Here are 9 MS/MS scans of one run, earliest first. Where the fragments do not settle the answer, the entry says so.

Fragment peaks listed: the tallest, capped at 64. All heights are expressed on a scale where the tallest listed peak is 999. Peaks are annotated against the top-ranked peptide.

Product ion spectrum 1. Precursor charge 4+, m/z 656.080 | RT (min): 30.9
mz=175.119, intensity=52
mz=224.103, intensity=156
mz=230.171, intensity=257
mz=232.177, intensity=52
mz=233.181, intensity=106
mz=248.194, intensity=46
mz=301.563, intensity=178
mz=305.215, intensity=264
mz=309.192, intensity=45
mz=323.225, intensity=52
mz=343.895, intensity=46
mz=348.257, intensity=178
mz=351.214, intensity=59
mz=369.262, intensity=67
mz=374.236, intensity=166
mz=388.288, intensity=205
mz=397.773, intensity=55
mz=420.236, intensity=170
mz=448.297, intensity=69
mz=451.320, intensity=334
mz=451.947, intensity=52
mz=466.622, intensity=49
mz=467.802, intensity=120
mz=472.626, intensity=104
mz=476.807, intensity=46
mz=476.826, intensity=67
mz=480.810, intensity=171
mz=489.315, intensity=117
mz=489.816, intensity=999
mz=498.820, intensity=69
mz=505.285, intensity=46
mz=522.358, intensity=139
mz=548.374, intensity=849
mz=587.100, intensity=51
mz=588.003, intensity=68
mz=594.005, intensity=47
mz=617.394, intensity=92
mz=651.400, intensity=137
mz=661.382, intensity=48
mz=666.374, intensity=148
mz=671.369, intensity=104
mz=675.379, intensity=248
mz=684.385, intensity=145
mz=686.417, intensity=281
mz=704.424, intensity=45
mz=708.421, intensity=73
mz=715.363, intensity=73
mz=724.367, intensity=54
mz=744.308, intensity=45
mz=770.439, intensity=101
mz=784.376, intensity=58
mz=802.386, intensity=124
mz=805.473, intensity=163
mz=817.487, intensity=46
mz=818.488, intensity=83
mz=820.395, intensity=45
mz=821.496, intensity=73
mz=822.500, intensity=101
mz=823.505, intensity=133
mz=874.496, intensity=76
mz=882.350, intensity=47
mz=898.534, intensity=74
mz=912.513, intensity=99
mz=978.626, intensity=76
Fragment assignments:
| m/z | ion |
|---|---|
| 489.816 | b4-H3PO4^2 |
| 548.374 | y2 |
| 451.320 | y1 |
| 305.215 | intact tag |
| 617.394 | y3-H3PO4 |
| 978.626 | b4-H3PO4 |
| 448.297 | b3^2 |
| 369.262 | b1^2 |
| 351.214 | int PPR |
| 397.773 | b2^2 |
| 724.367 | y10-H3PO4^2 |
| 744.308 | int PPRS[+79.9663]PE |
| 704.424 | y4-H3PO4 |
Candidates, best first: {"[+304.2071]-K[+304.2071]GTT[+79.9663]PPRS[+79.9663]PESS[+79.9663]PK[+304.2071]": "high, 90%", "[+304.2071]-K[+304.2071]GTT[+79.9663]PPRS[+79.9663]PES[+79.9663]SPK[+304.2071]": "very low, 5%"}
Too few site-determining ions to place the modification firmly.
Source protein: Junctophilin-1 (Jph1, Q9ET80) | Species: Mus musculus | Precursor neutral mass: 2620.291 Da

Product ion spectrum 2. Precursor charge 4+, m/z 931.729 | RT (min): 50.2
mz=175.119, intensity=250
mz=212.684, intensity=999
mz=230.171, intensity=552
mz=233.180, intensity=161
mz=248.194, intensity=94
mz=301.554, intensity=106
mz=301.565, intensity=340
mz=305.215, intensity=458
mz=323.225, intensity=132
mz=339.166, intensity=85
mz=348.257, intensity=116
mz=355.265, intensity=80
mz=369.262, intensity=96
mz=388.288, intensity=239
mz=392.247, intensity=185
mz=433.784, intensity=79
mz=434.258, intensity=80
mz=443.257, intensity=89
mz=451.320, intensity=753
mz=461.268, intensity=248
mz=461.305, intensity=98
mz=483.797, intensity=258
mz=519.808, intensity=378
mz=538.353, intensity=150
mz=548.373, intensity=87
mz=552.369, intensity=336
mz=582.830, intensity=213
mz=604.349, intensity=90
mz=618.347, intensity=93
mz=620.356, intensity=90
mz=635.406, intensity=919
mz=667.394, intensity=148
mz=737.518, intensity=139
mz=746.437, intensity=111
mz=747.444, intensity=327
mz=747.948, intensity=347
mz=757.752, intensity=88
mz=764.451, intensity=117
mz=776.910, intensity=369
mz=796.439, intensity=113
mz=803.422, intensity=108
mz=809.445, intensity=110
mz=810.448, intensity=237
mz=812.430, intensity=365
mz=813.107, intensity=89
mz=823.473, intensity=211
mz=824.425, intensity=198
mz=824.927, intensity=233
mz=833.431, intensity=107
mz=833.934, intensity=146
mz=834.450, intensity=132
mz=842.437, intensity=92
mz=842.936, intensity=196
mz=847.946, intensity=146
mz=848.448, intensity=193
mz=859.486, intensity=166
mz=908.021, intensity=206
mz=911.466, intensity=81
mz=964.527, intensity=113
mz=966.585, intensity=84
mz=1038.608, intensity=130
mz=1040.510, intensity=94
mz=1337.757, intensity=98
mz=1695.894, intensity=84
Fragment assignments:
| m/z | ion |
|---|---|
| 635.406 | y3 |
| 451.320 | y1 |
| 305.215 | intact tag |
| 519.808 | b4^2 |
| 776.910 | b10-H3PO4^2 |
| 812.430 | b11-H3PO4^2 |
| 747.948 | y8^2 isotope |
| 747.444 | y8^2 |
| 582.830 | b6-H3PO4^2 |
| 848.448 | b12-H3PO4^2 isotope |
| 859.486 | int PK[+304.2071]AEE |
| 538.353 | y2 |
| 847.946 | b12-H3PO4^2 |
| 737.518 | b1 |
| 1038.608 | b4 |
| 764.451 | y4 |
| 964.527 | y6 |
| 746.437 | y4-H2O |
| 369.262 | b1^2 |
| 618.347 | b7-H3PO4^2 |
| 433.784 | b2^2 |
Candidates, best first: {"[+304.2071]-K[+304.2071]EGDGS[+79.9663]ATTDAAPATS[+79.9663]PK[+304.2071]AEEPSK[+304.2071] as its M+2 isotope": "moderate, 80%", "[+304.2071]-K[+304.2071]EGDGS[+79.9663]ATTDAAPAT[+79.9663]SPK[+304.2071]AEEPSK[+304.2071] as its M+2 isotope": "very low, 15%"}
Too few site-determining ions to place the modification firmly.
Source protein: Neuromodulin (Gap43, P06837) | Species: Mus musculus | Precursor neutral mass: 3722.887 Da (M+2 peak)

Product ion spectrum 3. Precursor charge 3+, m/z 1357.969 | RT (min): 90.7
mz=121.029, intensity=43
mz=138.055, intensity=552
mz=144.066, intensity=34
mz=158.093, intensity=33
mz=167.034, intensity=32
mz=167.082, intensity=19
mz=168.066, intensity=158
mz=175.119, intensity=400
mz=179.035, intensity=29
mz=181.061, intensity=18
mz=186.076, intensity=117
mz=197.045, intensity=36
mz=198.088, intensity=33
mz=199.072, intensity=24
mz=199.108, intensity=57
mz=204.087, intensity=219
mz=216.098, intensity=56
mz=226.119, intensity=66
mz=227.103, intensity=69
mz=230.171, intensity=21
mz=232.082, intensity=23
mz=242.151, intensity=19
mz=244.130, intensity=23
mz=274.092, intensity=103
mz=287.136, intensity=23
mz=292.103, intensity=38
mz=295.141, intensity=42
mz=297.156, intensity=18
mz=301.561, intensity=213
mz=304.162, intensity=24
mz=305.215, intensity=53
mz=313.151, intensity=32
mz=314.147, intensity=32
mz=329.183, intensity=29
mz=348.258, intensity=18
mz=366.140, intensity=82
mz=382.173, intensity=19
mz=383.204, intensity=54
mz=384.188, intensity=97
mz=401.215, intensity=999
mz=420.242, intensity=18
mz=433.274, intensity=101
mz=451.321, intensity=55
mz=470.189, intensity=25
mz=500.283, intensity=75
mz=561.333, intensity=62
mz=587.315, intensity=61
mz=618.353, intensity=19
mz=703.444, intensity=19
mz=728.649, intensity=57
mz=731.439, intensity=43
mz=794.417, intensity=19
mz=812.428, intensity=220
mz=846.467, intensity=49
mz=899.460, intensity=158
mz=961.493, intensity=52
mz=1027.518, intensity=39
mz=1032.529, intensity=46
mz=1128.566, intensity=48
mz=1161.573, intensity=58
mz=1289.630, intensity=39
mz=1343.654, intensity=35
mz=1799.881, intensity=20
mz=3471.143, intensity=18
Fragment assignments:
| m/z | ion |
|---|---|
| 401.215 | y3 |
| 175.119 | y1 |
| 812.428 | y7 |
| 899.460 | y8 |
| 433.274 | b1 |
| 384.188 | y3-NH3 |
| 500.283 | y4 |
| 227.103 | int PE |
| 226.119 | int PQ |
| 561.333 | b2 |
| 587.315 | y5 |
| 1161.573 | b8 |
| 199.108 | int PE-CO |
| 216.098 | int SQ |
| 383.204 | y3-H2O |
| 305.215 | intact tag |
| 961.493 | b6 |
| 846.467 | b5 |
| 1128.566 | y10 |
| 1032.529 | b7 |
| 731.439 | b4 |
| 295.141 | int QSP-H2O |
| 1289.630 | b9 |
| 1027.518 | y9 |
| 1343.654 | y12 |
| 198.088 | int SQ-H2O |
| 158.093 | y1-NH3 |
| 313.151 | int QSP |
| 329.183 | int SQI |
| 304.162 | y2 |
| 287.136 | y2-NH3 |
| 1799.881 | y16 |
| 703.444 | a4 |
| 618.353 | b3 |
| 242.151 | int QI |
| 794.417 | y7-H2O |
Candidates, best first: {"[+304.2071]-QQGLDDAEQGS[+79.9663]LSDDAASVSQIQSQTQSPQSVPER as its M+1 isotope": "low, 40%", "[+304.2071]-QQGLDDAEQGSLSDDAAS[+79.9663]VSQIQSQTQSPQSVPER as its M+1 isotope": "very low, 30%", "[+304.2071]-QQGLDDAEQGSLS[+79.9663]DDAASVSQIQSQTQSPQSVPER as its M+1 isotope": "very low, 25%"}
Too few site-determining ions to place the modification firmly.
Source protein: Gamma-adducin (Add3, Q9QYB5) | Species: Mus musculus | Precursor neutral mass: 4070.885 Da (M+1 peak)

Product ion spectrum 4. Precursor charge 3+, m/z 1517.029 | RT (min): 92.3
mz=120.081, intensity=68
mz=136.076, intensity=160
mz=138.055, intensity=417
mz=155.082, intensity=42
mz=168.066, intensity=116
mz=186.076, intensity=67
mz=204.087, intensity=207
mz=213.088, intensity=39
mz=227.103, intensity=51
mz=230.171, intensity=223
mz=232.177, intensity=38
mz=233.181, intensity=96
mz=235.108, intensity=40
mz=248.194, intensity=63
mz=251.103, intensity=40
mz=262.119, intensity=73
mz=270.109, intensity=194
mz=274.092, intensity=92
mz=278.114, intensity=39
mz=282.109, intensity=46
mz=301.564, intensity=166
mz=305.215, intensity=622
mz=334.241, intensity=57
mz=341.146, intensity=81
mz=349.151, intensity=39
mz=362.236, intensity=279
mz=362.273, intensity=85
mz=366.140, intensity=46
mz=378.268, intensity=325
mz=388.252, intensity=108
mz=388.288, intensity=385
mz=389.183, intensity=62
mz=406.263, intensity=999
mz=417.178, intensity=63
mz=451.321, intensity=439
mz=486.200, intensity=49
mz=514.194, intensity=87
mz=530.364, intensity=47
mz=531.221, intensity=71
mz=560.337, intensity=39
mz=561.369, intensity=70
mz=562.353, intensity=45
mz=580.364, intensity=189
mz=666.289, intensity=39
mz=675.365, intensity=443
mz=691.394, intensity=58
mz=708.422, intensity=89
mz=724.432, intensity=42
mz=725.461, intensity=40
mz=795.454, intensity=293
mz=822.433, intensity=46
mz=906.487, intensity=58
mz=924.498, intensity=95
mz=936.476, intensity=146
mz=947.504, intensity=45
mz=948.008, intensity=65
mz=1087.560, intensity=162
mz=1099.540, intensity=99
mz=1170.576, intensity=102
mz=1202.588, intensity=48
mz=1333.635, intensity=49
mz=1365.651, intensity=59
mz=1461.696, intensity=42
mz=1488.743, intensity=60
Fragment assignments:
| m/z | ion |
|---|---|
| 406.263 | b1 |
| 305.215 | intact tag |
| 378.268 | a1 |
| 136.076 | imm(Y) |
| 1170.576 | b6 |
| 120.081 | imm(F) |
| 1333.635 | b7 |
| 1461.696 | b21^2 |
Candidates, best first: {"[+304.2071]-THDRLY[+79.9663]YMVAPSAEAMRIWMDVIVT[+79.9663]GAEGYTQFM[+15.9949]N as its M+2 isotope": "very low, 10%", "[+304.2071]-THDRLY[+79.9663]YMVAPSAEAMRIWMDVIVTGAEGYT[+79.9663]QFM[+15.9949]N as its M+2 isotope": "very low, 10%", "[+304.2071]-THDRLY[+79.9663]YM[+15.9949]VAPSAEAMRIWMDVIVT[+79.9663]GAEGYTQFMN as its M+2 isotope": "very low, 5%", "[+304.2071]-THDRLYY[+79.9663]MVAPSAEAMRIWMDVIVTGAEGYT[+79.9663]QFM[+15.9949]N as its M+2 isotope": "very low, 5%", "another sequence or form": "moderate, 70%"}
Too few site-determining ions to place the modification firmly.
Precursor neutral mass: 4548.065 Da (M+2 peak)

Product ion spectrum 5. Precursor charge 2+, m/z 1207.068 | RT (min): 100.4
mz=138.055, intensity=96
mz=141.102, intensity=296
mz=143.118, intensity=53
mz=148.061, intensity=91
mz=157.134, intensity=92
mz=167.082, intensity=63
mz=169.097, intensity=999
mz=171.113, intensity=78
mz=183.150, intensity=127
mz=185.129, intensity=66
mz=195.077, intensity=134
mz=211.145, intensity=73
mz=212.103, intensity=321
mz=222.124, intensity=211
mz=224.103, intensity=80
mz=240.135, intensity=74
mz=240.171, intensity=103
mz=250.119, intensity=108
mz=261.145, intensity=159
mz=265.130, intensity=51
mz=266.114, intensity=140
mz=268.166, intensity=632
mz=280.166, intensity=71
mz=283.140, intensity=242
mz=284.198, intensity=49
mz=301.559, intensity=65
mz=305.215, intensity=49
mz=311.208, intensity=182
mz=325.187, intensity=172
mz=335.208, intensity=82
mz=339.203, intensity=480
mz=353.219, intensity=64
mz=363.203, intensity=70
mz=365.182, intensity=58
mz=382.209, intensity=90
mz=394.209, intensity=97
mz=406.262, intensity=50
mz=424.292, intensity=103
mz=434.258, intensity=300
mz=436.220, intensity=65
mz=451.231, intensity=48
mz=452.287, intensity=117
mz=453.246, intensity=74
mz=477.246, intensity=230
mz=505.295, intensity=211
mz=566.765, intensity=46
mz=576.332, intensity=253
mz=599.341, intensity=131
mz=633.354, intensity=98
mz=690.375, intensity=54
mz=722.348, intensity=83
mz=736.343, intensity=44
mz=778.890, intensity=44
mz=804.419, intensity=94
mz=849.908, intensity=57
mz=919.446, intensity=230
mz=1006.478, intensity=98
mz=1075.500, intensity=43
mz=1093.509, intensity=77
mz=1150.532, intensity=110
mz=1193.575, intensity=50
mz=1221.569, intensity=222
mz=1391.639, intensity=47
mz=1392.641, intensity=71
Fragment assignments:
| m/z | ion |
|---|---|
| 268.166 | int PAV |
| 339.203 | int PAVA |
| 434.258 | b1 |
| 576.332 | b3 |
| 283.140 | int NPA |
| 919.446 | b7 |
| 1221.569 | b11 |
| 505.295 | b2 |
| 325.187 | int PIN |
| 261.145 | y2 |
| 599.341 | y6 |
| 452.287 | int PAVAL |
| 1150.532 | b10 |
| 1006.478 | b8 |
| 633.354 | b4 |
| 804.419 | b6 |
| 148.061 | y1 |
| 382.209 | int NPAV |
| 1093.509 | b9 |
| 1392.641 | b13-H3PO4 isotope |
| 690.375 | b5 |
| 406.262 | a1 |
| 1193.575 | a11 |
| 305.215 | intact tag |
| 284.198 | int VAL |
| 1391.639 | b13-H3PO4 |
| 1075.500 | b9-H2O |
Candidates, best first: {"[+304.2071]-EAAGGNDSSGATS[+79.9663]PINPAVALE as its M+1 isotope": "high, 90%", "[+304.2071]-EAAGGNDSSGAT[+79.9663]SPINPAVALE as its M+1 isotope": "very low, 10%"}
Too few site-determining ions to place the modification firmly.
Source protein: Neural cell adhesion molecule L1 (L1cam, P11627) | Species: Mus musculus | Precursor neutral mass: 2412.121 Da (M+1 peak)

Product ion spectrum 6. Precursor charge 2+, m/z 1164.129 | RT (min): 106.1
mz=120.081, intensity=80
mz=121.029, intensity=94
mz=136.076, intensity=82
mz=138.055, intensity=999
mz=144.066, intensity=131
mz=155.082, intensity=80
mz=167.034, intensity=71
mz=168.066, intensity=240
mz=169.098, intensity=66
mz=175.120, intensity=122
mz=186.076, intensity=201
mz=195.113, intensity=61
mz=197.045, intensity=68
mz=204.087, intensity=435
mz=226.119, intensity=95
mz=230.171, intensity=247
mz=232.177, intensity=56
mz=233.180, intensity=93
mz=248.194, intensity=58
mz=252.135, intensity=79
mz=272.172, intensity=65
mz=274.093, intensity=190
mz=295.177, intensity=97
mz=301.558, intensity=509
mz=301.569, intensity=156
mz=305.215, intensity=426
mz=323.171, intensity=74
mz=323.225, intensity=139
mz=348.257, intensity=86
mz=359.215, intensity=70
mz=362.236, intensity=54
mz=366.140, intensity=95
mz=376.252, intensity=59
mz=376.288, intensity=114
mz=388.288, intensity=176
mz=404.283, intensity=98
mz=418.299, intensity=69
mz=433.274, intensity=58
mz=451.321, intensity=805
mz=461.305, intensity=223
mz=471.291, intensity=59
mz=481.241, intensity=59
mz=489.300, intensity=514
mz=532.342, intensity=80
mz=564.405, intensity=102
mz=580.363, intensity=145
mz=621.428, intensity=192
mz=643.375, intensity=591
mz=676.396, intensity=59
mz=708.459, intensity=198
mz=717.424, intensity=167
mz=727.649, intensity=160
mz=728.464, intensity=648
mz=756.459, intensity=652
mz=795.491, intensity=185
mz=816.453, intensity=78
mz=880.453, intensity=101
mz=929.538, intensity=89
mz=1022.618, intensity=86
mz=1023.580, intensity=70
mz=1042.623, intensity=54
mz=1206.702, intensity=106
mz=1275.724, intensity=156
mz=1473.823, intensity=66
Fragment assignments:
| m/z | ion |
|---|---|
| 451.321 | y1 |
| 756.459 | b5 |
| 728.464 | a5 |
| 643.375 | b4 |
| 489.300 | b2 |
| 305.215 | intact tag |
| 461.305 | a2 |
| 708.459 | y4 |
| 621.428 | y3 |
| 795.491 | y5 |
| 1275.724 | y10-H3PO4 |
| 1206.702 | y9 |
| 564.405 | y2 |
| 1022.618 | y7 |
| 1023.580 | b8-H3PO4 |
| 1473.823 | y12-H3PO4 |
| 471.291 | b2-H2O |
Candidates, best first: {"[+304.2071]-PSPGIPTS[+79.9663]PSNLSSGLK[+304.2071]": "high, 90%", "[+304.2071]-PSPGIPT[+79.9663]SPSNLSSGLK[+304.2071]": "very low, 5%"}
Too few site-determining ions to place the modification firmly.
Source protein: Regulation of nuclear pre-mRNA domain-containing protein 2 (Rprd2, Q6NXI6) | Species: Mus musculus | Precursor neutral mass: 2326.243 Da

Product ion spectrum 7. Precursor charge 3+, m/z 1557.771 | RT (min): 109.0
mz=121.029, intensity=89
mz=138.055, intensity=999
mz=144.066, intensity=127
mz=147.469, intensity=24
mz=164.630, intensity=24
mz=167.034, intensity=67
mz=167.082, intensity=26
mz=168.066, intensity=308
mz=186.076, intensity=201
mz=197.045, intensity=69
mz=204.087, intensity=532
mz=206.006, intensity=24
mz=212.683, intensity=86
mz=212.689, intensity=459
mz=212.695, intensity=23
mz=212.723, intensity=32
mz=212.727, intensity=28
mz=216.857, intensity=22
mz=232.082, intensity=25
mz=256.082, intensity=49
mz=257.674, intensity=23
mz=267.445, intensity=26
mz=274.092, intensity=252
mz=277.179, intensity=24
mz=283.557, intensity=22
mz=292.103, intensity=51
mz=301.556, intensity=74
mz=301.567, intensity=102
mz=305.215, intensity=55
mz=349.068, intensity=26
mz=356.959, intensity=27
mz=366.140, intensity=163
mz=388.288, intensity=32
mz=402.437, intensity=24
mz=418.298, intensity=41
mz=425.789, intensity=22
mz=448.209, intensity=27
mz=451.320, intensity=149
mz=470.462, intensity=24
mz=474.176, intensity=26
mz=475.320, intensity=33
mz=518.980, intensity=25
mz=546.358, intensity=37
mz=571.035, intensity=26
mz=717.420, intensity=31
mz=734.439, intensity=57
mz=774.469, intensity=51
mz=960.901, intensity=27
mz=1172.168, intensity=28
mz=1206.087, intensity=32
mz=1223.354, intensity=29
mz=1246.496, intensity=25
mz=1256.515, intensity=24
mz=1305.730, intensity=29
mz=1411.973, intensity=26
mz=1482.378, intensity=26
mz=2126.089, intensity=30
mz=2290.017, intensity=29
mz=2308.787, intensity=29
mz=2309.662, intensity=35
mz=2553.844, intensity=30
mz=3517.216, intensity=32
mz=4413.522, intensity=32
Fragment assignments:
| m/z | ion |
|---|---|
| 451.320 | y1 |
| 734.439 | y4 |
| 305.215 | intact tag |
| 774.469 | b5 |
| 418.298 | b1 |
| 546.358 | b3 |
| 475.320 | b2 |
| 2126.089 | b19 |
Candidates, best first: {"[+304.2071]-IGALDLTNSSSSSSPTTTTHS[+79.9663]PAASPPPHTAVLES[+79.9663]APADK[+304.2071] as its M+2 isotope": "very low, 10%", "[+304.2071]-IGALDLTNSSSSSSPTTTTHSPAAS[+79.9663]PPPHTAVLES[+79.9663]APADK[+304.2071] as its M+2 isotope": "very low, 10%", "[+304.2071]-IGALDLTNSSSSSSPTTTTHS[+79.9663]PAAS[+79.9663]PPPHTAVLESAPADK[+304.2071] as its M+2 isotope": "very low, 5%", "another sequence or form": "moderate, 75%"}
Too few site-determining ions to place the modification firmly.
Precursor neutral mass: 4670.291 Da (M+2 peak)

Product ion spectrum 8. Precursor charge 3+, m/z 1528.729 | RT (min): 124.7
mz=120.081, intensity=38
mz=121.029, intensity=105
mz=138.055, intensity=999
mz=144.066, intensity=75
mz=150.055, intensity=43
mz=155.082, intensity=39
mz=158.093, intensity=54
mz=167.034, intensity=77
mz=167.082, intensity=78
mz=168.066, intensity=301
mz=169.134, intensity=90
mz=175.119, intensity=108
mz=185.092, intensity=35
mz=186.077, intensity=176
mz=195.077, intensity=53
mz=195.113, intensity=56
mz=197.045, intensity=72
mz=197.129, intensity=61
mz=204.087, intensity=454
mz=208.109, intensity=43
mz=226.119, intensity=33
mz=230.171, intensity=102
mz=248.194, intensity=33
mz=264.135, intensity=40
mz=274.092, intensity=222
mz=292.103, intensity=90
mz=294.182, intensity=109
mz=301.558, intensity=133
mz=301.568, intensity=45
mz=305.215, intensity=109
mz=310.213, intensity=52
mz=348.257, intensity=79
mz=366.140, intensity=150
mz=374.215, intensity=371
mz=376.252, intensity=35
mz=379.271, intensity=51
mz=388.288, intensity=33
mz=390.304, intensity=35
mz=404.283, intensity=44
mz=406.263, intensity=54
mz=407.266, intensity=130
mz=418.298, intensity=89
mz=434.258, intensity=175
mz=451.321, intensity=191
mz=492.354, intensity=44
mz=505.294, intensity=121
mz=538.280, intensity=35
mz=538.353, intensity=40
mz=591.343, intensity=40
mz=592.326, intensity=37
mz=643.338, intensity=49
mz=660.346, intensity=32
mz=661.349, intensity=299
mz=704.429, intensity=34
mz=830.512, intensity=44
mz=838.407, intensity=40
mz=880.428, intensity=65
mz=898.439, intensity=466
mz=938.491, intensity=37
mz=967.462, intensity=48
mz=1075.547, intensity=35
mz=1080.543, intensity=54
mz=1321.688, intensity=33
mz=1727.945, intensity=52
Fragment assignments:
| m/z | ion |
|---|---|
| 898.439 | y9 |
| 374.215 | y4 |
| 661.349 | b4-H3PO4 |
| 434.258 | b1 |
| 407.266 | int PPVL |
| 505.294 | b2 |
| 294.182 | int PPV |
| 305.215 | intact tag |
| 175.119 | y1 |
| 880.428 | y9-H2O |
| 158.093 | y1-NH3 |
| 406.263 | a1 |
| 1080.543 | y11-H3PO4 |
| 1727.945 | y17-H3PO4 |
| 310.213 | int PVL |
| 967.462 | y10-H3PO4 |
| 592.326 | b3 |
| 1321.688 | y13-H3PO4 |
| 226.119 | int GPA |
Candidates, best first: {"[+304.2071]-EASS[+79.9663]PPTHIQLQEEM[+15.9949]EPVEGPAPPVLIQLS[+79.9663]PPNTDAGAR as its M+1 isotope": "high, 90%"}
Source protein: Apoptotic chromatin condensation inducer in the nucleus (Acin1, Q9JIX8) | Species: Mus musculus | Precursor neutral mass: 4583.165 Da (M+1 peak)

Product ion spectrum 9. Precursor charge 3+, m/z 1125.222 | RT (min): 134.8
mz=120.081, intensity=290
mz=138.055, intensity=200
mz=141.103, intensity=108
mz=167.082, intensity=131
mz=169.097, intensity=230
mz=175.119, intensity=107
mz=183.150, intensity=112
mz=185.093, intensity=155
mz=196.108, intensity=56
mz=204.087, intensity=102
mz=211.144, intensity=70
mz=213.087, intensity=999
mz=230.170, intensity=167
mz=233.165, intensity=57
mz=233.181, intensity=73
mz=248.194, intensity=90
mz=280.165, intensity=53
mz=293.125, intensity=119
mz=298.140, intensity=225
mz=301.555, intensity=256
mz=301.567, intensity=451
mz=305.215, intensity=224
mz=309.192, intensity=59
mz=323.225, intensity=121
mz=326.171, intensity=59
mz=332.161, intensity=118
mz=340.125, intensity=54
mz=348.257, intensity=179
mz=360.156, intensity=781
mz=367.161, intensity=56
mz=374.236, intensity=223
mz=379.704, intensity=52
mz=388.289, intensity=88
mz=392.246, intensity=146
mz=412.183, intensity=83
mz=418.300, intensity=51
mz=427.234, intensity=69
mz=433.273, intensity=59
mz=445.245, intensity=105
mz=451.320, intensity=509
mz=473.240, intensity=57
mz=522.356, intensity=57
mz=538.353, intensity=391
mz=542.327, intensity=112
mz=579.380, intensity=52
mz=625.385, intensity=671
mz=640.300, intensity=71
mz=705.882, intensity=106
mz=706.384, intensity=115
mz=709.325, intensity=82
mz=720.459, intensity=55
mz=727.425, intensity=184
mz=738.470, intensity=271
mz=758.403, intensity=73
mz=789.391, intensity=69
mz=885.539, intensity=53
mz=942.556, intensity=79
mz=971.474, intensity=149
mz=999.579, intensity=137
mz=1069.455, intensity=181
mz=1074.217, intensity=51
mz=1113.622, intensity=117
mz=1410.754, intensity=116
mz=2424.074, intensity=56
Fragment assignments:
| m/z | ion |
|---|---|
| 360.156 | int PDF |
| 625.385 | y3 |
| 451.320 | y1 |
| 538.353 | y2 |
| 120.081 | imm(F) |
| 738.470 | y4 |
| 298.140 | int PAE |
| 305.215 | intact tag |
| 1069.455 | b8-H3PO4 |
| 999.579 | y7 |
| 1113.622 | y8 |
| 1410.754 | y11 |
| 706.384 | y11^2 isotope |
| 542.327 | b3-H3PO4 |
| 705.882 | y11^2 |
| 412.183 | int PAEN |
| 709.325 | b4-H2O |
| 942.556 | y6 |
| 758.403 | b5-H3PO4 |
| 640.300 | b3 |
| 326.171 | int LPD |
| 473.240 | int LPDF |
| 720.459 | y4-H2O |
| 885.539 | y5 |
Candidates, best first: {"[+304.2071]-S[+79.9663]PASESGS[+79.9663]PLLPDFLPAENGGFLSSK[+304.2071] as its M+1 isotope": "moderate, 65%", "[+304.2071]-S[+79.9663]PASES[+79.9663]GSPLLPDFLPAENGGFLSSK[+304.2071] as its M+1 isotope": "very low, 15%", "[+304.2071]-SPAS[+79.9663]ESGS[+79.9663]PLLPDFLPAENGGFLSSK[+304.2071] as its M+1 isotope": "very low, 5%", "another sequence or form": "very low, 15%"}
Too few site-determining ions to place the modification firmly.
Source protein: Bridge-like lipid transfer protein family member 3B (Bltp3b, A2RSJ4) | Species: Mus musculus | Precursor neutral mass: 3372.644 Da (M+1 peak)

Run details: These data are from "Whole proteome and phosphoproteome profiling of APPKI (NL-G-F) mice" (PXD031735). The biological source of the sample is Mus musculus. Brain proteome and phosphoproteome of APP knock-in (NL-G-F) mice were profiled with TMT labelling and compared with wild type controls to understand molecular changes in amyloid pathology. Proteins were digested with trypsin. Fragmentation was carried out by HCD, with Q Exactive HF as the instrument.